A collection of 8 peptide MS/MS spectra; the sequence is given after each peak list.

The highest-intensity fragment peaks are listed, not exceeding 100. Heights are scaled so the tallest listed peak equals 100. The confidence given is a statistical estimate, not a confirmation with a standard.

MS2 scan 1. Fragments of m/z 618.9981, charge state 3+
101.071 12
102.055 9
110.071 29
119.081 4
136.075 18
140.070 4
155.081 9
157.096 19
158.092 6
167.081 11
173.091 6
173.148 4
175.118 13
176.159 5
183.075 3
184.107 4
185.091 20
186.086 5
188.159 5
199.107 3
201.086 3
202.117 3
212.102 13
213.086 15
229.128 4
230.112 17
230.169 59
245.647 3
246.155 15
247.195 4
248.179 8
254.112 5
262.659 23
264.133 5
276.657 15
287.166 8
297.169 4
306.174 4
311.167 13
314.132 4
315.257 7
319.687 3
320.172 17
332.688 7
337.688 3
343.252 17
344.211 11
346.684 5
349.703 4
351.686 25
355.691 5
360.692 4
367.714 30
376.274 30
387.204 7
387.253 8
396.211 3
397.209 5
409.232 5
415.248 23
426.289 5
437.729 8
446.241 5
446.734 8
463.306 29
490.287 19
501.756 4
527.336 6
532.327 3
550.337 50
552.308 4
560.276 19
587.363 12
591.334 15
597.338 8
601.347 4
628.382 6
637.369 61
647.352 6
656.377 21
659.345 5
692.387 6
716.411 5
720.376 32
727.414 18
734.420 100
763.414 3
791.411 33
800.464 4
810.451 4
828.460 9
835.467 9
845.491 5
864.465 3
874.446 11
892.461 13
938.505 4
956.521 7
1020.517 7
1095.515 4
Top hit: [TMT6plex]-LM[Oxidation]TEATQTPSSSK[TMT6plex]
Conf.: almost certain, 99%
Theoretical neutral mass: 1853.9810 Da; Intensity explained: 52%; Observed mass: 1853.972 Da
Interpreted peaks:
ion	m/z
immonium Q	101.071
immonium E	102.055
intact tag	230.169
a1+	315.257
b1+	343.252
y5++	367.714
y1+	376.274
y6-H2O++	409.232
b2-CH4SO+	426.289
y2+	463.306
b2+	490.287
b3-CH4SO+	527.336
y3-H2O+	532.327
y3+	550.337
b3+	591.334
y4+	637.369
b4-CH4SO+	656.377
y5-H2O+	716.411
b4+	720.376
b5-CH4SO+	727.414
y5+	734.420
a5+	763.414
b5+	791.411
b6-CH4SO+	828.460
y6+	835.467
a6+	864.465
b6-H2O+	874.446
b6+	892.461
b7-CH4SO+	956.521
b7+	1020.517

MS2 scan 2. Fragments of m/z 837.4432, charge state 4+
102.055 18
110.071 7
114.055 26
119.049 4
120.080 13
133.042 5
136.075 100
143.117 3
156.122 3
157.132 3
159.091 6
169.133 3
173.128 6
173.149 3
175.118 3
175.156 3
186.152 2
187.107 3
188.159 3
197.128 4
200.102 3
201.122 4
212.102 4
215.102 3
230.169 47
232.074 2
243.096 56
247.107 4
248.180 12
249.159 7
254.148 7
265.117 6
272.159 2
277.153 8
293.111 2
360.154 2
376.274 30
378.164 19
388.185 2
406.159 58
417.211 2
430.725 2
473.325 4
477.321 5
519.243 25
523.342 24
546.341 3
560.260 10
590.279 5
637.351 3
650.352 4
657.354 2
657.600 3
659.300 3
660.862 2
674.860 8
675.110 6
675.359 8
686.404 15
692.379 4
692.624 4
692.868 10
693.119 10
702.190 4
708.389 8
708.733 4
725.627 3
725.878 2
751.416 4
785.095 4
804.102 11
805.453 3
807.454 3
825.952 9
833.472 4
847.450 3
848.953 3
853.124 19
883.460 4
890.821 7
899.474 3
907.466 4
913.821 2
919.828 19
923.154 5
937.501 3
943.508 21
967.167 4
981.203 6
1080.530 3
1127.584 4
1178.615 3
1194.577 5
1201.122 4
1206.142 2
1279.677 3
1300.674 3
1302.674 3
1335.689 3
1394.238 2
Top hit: [Acetyl]-AEYLASIFGTEK[TMT6plex]DK[TMT6plex]VNC[Carbamidomethyl]SFYFK[TMT6plex]
Conf.: almost certain, 99%
Theoretical neutral mass: 3345.7564 Da; Intensity explained: 71%; Observed mass: 3345.744 Da
Interpreted peaks:
ion	m/z
immonium E	102.055
b1+	114.055
immonium F	120.080
immonium C(cam)	133.042
immonium Y	136.075
SI-CO internal	173.128
SI internal	201.122
a2+	215.102
intact tag	230.169
b2+	243.096
YL-CO internal	249.159
LAS-H2O internal	254.148
EY-CO internal	265.117
LAS internal	272.159
YL internal	277.153
EY internal	293.111
y1+	376.274
a3+	378.164
b3+	406.159
b4+	519.243
y2+	523.342
b5+	590.279
b6-H2O+	659.300
y3+	686.404
y12+++	751.416
y13+++	785.095
y14+++	804.102
y9++	825.952
y4+	833.472
y15+++	853.124
y10++	883.460
y16+++	890.821
y17+++	919.828
y18+++	943.508
y19+++	981.203
y6+	1080.530
y7+	1194.577

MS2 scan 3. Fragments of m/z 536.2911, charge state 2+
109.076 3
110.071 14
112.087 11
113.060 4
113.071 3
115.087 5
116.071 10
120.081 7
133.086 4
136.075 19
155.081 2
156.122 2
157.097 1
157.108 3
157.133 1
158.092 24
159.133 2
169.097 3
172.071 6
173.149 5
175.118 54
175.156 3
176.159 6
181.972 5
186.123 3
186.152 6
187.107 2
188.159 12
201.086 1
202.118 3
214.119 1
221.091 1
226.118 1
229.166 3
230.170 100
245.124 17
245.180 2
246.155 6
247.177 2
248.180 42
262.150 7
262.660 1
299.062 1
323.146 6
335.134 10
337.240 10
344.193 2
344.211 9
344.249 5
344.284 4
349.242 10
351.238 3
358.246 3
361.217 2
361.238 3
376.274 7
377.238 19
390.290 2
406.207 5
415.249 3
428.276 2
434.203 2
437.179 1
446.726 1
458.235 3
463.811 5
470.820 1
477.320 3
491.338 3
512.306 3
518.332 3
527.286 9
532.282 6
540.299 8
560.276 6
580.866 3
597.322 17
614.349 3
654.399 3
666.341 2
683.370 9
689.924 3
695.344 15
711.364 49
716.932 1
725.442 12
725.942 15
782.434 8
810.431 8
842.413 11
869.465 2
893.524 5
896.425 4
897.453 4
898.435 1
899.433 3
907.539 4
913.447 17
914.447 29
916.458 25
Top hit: [TMT6plex]-FYGNVSR
Conf.: almost certain, 99%
Theoretical neutral mass: 1070.5712 Da; Intensity explained: 51%; Observed mass: 1070.568 Da
Interpreted peaks:
ion	m/z
immonium R-NH3	112.087
immonium F	120.081
immonium Y	136.075
y1-H2O+	157.108
y1-NH3+	158.092
y1+	175.118
intact tag	230.170
y2-NH3+	245.124
y2+	262.150
YGN internal	335.134
y3-NH3+	344.193
a1+	349.242
y3+	361.217
b1+	377.238
YGNV internal	434.203
y4-NH3+	458.235
a2+	512.306
p-H2O++	527.286
y5+	532.282
b2+	540.299
b3+	597.322
a4+	683.370
y6+	695.344
b4+	711.364
a5+	782.434
b5+	810.431

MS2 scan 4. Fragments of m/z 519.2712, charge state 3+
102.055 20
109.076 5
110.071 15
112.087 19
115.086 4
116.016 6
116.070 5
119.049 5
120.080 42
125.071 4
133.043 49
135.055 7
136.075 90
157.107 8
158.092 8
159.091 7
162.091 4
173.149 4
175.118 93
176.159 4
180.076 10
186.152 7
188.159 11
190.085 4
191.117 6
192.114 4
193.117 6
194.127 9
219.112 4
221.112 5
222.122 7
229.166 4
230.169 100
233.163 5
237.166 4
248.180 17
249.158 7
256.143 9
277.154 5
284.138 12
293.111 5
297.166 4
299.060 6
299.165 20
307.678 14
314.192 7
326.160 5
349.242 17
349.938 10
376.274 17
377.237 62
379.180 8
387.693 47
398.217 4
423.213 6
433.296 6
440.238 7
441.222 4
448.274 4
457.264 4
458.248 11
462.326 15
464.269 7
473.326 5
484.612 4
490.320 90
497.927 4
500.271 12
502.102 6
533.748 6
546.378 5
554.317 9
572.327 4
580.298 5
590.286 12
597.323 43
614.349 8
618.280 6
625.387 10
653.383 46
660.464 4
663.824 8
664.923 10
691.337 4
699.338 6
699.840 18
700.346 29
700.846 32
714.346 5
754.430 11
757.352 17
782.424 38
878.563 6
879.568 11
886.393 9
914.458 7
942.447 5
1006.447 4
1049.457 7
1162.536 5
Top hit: [TMT6plex]-FLYEC[Carbamidomethyl]PWRR
Conf.: almost certain, 99%
Theoretical neutral mass: 1554.7968 Da; Intensity explained: 69%; Observed mass: 1554.792 Da
Interpreted peaks:
ion	m/z
immonium E	102.055
immonium R-NH3	112.087
immonium F	120.080
immonium C(cam)	133.043
immonium Y	136.075
y1-H2O+	157.107
y1-NH3+	158.092
immonium W	159.091
y1+	175.118
intact tag	230.169
LY-CO internal	249.158
PW-CO internal	256.143
LY internal	277.154
PW internal	284.138
YE internal	293.111
y4-NH3++	299.165
y4++	307.678
y2-NH3+	314.192
a1+	349.242
b1+	377.237
y5-NH3++	379.180
y5++	387.693
PWR internal	440.238
a2+	462.326
b2+	490.320
y3-NH3+	500.271
y7++	533.748
y8++	590.286
y4-NH3+	597.323
y4+	614.349
a3+	625.387
b3+	653.383
a4+	754.430
y5-NH3+	757.352
b4+	782.424
y6-NH3+	886.393
a5+	914.458
b5+	942.447
y7-NH3+	1049.457
y8-NH3+	1162.536

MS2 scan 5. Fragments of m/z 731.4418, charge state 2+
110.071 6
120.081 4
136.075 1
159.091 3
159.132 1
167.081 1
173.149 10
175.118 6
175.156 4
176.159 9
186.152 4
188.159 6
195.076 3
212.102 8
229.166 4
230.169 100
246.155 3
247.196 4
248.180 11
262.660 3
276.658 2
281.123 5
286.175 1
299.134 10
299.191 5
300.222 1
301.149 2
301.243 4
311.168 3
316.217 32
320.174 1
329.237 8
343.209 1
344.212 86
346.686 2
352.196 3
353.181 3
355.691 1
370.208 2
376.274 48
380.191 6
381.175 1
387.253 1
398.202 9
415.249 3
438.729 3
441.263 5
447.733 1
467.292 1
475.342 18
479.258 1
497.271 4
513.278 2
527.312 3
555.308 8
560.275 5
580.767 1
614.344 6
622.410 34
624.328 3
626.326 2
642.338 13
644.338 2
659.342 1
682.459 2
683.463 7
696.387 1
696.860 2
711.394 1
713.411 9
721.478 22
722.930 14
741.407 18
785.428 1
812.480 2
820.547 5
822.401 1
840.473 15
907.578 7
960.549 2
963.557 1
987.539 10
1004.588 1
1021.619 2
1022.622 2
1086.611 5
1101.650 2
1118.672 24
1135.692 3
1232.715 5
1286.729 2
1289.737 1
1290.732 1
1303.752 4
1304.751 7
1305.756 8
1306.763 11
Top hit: [TMT6plex]-NPNSVVFVK[TMT6plex]
Conf.: almost certain, 99%
Theoretical neutral mass: 1460.8757 Da; Intensity explained: 72%; Observed mass: 1460.869 Da
Interpreted peaks:
ion	m/z
immonium F	120.081
PN internal	212.102
intact tag	230.169
PNS-H2O internal	281.123
SVV internal	286.175
PNS internal	299.134
NSV internal	301.149
a1+	316.217
b1+	344.212
y1+	376.274
PNSV internal	398.202
b2+	441.263
y2+	475.342
PNSVV internal	497.271
a3+	527.312
b3+	555.308
a4+	614.344
y3+	622.410
b4-H2O+	624.328
b4+	642.338
PNSVVF internal	644.338
a5+	713.411
y4+	721.478
p-NH3++	722.930
b5+	741.407
a6+	812.480
y5+	820.547
b6+	840.473
y6+	907.578
b7+	987.539
y7-NH3+	1004.588
y7+	1021.619
y7+ 13C	1022.622
b8+	1086.611
y8-NH3+	1101.650
y8+	1118.672

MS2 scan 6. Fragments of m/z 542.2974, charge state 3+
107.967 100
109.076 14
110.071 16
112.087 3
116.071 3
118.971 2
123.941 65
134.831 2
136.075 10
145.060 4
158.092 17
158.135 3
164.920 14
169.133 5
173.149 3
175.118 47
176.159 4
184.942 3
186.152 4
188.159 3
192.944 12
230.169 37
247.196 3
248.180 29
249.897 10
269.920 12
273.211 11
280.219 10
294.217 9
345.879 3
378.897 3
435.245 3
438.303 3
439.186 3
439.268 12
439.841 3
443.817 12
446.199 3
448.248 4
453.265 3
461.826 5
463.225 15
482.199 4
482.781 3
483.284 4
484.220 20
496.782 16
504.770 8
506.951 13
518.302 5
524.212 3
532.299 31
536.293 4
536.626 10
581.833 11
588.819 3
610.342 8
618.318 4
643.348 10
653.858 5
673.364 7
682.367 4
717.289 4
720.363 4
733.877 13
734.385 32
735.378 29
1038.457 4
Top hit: [TMT6plex]-K[TMT6plex]ASC[Carbamidomethyl]SAVGSGSR
Conf.: almost certain, 99%
Theoretical neutral mass: 1623.8768 Da; Intensity explained: 33%; Observed mass: 1623.870 Da
Interpreted peaks:
ion	m/z
immonium R-NH3	112.087
y1-NH3+	158.092
y1+	175.118
intact tag	230.169
b1++	294.217
y5-NH3+	446.199
b4++	453.265
y5+	463.225
y10++	484.220
b5++	496.782
b6++	532.299
p-H2O+++	536.293
p-NH3+++	536.626
b7++	581.833
b8++	610.342
b9++	653.858
b10-H2O++	673.364
b10++	682.367
y8+	720.363
y11+	1038.457

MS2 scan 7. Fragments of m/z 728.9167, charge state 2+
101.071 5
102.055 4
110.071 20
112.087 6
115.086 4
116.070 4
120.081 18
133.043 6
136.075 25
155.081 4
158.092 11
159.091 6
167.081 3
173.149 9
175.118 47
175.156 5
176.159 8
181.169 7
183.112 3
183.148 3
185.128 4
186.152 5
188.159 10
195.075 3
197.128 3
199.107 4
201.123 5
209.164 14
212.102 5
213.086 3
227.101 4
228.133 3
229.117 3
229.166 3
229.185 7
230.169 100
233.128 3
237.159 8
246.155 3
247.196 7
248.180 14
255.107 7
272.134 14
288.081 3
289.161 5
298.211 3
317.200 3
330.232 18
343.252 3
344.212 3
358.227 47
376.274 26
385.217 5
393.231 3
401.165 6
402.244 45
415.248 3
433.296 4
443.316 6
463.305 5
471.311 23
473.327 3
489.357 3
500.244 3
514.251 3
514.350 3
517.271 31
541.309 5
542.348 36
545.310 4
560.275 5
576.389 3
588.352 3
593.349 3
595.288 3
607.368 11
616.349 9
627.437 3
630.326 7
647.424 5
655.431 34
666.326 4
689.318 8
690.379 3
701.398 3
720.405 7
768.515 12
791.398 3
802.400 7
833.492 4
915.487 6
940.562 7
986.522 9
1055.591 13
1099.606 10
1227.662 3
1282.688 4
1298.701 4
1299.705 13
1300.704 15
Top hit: [TMT6plex]-QLALIGDDINR
Conf.: almost certain, 99%
Theoretical neutral mass: 1455.8248 Da; Intensity explained: 58%; Observed mass: 1455.819 Da
Interpreted peaks:
ion	m/z
immonium Q	101.071
immonium R-NH3	112.087
y1-NH3+	158.092
y1+	175.118
LA internal	185.128
DI-CO internal	201.123
IN internal	228.133
DI internal	229.117
intact tag	230.169
y2-NH3+	272.134
GDD internal	288.081
y2+	289.161
LAL internal	298.211
a1+	330.232
b1+	358.227
y3-NH3+	385.217
IGDD internal	401.165
y3+	402.244
a2+	443.316
b2+	471.311
y4-NH3+	500.244
a3+	514.350
y4+	517.271
b3+	542.348
a4+	627.437
b4+	655.431
y6+	689.318
p-NH3++	720.405
b5+	768.515
y7+	802.400
y8+	915.487
b7+	940.562
y9+	986.522
b8+	1055.591
y10+	1099.606

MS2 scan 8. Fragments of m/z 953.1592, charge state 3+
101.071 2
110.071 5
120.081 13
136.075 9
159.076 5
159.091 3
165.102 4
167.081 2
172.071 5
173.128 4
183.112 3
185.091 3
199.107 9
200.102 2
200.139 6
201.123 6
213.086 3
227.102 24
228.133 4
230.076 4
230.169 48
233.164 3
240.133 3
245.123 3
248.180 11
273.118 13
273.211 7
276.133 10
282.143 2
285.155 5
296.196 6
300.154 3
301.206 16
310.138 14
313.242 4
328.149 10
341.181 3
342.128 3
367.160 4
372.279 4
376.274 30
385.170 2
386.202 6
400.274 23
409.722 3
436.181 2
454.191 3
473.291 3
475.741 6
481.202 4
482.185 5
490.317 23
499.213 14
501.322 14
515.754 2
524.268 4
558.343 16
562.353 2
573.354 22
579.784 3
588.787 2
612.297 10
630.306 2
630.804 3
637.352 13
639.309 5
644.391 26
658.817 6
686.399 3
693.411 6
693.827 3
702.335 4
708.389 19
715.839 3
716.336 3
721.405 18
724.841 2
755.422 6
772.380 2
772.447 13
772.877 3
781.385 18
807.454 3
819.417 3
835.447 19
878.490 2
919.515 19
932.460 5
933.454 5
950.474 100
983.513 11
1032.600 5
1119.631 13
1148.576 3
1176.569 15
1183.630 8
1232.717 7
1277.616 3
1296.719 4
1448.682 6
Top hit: [TMT6plex]-AVTGYNDPETGNIISLFQAM[Oxidation]NK[TMT6plex]
Conf.: almost certain, 99%
Theoretical neutral mass: 2856.4733 Da; Intensity explained: 82%; Observed mass: 2856.456 Da
Interpreted peaks:
ion	m/z
immonium Q	101.071
immonium F	120.081
immonium Y	136.075
TG internal	159.076
GN internal	172.071
VT-CO internal	173.128
VT-H2O internal	183.112
DP-CO internal	185.091
PE-CO internal	199.107
QA internal	200.102
NI-CO internal	200.139
VT internal	201.123
DP internal	213.086
PE internal	227.102
NI internal	228.133
ND internal	230.076
intact tag	230.169
TGN internal	273.118
a1+	273.211
FQ internal	276.133
GNI internal	285.155
b1+	301.206
PET-H2O internal	310.138
PET internal	328.149
DPE internal	342.128
a2+	372.279
y1+	376.274
PETG internal	385.170
TGNI internal	386.202
b2+	400.274
TGYN internal	436.181
y2-NH3+	473.291
y2+	490.317
PETGN internal	499.213
b3+	501.322
b4+	558.343
y3-CH4SO+	573.354
PETGNI internal	612.297
y3+	637.352
y4-CH4SO+	644.391
a5+	693.411
y4+	708.389
b5+	721.405
y5-CH4SO+	772.447
a6+	807.454
y5-NH3+	819.417
b6+	835.447
y6-CH4SO+	919.515
b7-H2O+	932.460
b7-NH3+	933.454
b7+	950.474
y6+	983.513
y7-CH4SO+	1032.600
y8-CH4SO+	1119.631
a9+	1148.576
b9+	1176.569
y8+	1183.630
y9-CH4SO+	1232.717
b10+	1277.616
y9+	1296.719
b12+	1448.682

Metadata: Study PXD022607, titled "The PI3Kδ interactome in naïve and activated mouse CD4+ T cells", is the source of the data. organism=Mus musculus. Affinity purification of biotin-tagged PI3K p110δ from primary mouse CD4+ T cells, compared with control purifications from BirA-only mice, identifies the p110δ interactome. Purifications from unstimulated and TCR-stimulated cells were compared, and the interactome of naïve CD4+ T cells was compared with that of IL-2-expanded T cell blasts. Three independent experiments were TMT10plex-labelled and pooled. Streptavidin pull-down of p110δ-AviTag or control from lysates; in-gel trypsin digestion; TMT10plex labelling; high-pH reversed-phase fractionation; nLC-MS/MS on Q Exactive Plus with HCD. Conditions of this sample: material: CD4+ T cell blasts; extract: streptavidin affinity purification; mixed: p110δ-AviTag vs control pull-down, unstimulated vs TCR-stimulated. Proteolysis was carried out with trypsin. Measured on Q Exactive Plus (HCD).